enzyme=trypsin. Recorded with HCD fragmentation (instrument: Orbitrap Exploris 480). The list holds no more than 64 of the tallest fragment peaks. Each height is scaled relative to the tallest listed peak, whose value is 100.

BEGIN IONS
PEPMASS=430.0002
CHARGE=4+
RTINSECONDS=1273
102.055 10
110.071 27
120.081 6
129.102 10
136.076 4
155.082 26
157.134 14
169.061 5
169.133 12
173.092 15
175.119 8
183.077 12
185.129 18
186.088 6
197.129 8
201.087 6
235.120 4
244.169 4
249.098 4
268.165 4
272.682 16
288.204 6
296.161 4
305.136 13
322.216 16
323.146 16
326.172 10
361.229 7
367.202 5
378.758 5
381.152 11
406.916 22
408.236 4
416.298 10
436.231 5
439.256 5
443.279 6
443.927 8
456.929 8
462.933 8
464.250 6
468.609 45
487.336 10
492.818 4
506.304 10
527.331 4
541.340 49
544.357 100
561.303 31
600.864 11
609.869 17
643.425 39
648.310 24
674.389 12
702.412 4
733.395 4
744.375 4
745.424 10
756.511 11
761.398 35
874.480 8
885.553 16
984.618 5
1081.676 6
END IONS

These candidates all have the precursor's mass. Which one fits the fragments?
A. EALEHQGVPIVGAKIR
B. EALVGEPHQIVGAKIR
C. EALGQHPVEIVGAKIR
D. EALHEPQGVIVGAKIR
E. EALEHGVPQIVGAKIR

C, which is EALGQHPVEIVGAKIR. Matches among the b and y ions: 15 for A, 15 for B, 24 for C, 15 for D and 15 for E.

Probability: 99%
Matched peaks: 544.357 [y5]; 541.340 [y10²⁺]; 468.609 [y13³⁺]; 643.425 [y6]; 110.071 [immonium H]; 406.916 [y11³⁺]; 185.129 [internal AL]; 609.869 [y11²⁺]; 323.146 [internal GQH]; 272.682 [y5²⁺]; 322.216 [y6²⁺]; 885.553 [y8]; 173.092 [a2]; 157.134 [internal AL-CO]; 183.077 [b2-H2O]; 169.133 [internal PV-CO]; 600.864 [y11-H2O²⁺]; 756.511 [y7]; 487.336 [y4]; 416.298 [y3]; 506.304 [y14³⁺]; 326.172 [internal PVE]; 102.055 [a1]; 197.129 [internal PV]; 175.119 [y1]; 361.229 [y10³⁺]; 1081.676 [y10]; 443.279 [y8²⁺]; 186.088 [internal GQ]; 288.204 [y2]; 201.087 [b2]; 378.758 [y7²⁺]; 439.256 [internal PVEI]; 984.618 [y9]; 436.231 [internal LGQH]; 296.161 [b3-H2O]; 235.120 [internal HP]; 244.169 [y4²⁺]; 527.331 [y5-NH3]; 492.818 [y9²⁺]; 702.412 [y13²⁺]